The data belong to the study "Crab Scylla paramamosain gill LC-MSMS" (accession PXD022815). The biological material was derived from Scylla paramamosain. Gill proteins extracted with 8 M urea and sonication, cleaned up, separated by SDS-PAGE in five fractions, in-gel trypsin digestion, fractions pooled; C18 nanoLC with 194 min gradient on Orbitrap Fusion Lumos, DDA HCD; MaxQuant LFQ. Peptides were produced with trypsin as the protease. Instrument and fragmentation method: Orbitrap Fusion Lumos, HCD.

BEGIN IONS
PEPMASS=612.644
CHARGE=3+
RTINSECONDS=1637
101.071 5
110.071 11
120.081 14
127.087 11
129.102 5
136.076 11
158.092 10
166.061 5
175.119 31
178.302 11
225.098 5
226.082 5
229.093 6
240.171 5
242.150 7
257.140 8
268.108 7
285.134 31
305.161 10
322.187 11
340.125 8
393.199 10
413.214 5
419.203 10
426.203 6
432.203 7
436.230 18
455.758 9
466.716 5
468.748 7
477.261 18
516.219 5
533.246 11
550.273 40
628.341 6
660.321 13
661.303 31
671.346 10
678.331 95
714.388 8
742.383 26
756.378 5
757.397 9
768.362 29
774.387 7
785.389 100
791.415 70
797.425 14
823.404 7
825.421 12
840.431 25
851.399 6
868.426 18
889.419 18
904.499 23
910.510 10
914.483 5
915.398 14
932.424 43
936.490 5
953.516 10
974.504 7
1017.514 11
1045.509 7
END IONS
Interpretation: K[Carbamyl]LRDDGGM[Oxidation]ILQNNFR
Conf.: high
Not ruled out: n/a
PTMs: carbamylation on K1 and oxidation on M8
Elemental formula: C76H126N26O25S
Explained intensity: 65%
Measured neutral mass: 1834.910 Da
Marked peaks: b(7) (785.389), y(5) (678.331), y(6) (791.415), b(8) (932.424), y(4) (550.273), y(5)-NH3 (661.303), y(1) (175.119), b(7)-NH3 (768.362), y(7) (904.499), b(8)-CH4SO (868.426), y(3) (436.230), immonium F (120.081), b(8)-NH3 (915.398), y(4)-NH3 (533.246), y(2) (322.187), a(9) (1017.514), y(3)-NH3 (419.203), y(2)-NH3 (305.161), b(7) 2+ (393.199), b(5) (671.346), y(1)-NH3 (158.092), a(7) (757.397), int. LQ (242.150), y(6)-NH3 (774.387), b(9) (1045.509), int. NN (229.093), b(8) 2+ (466.716), immonium Q (101.071)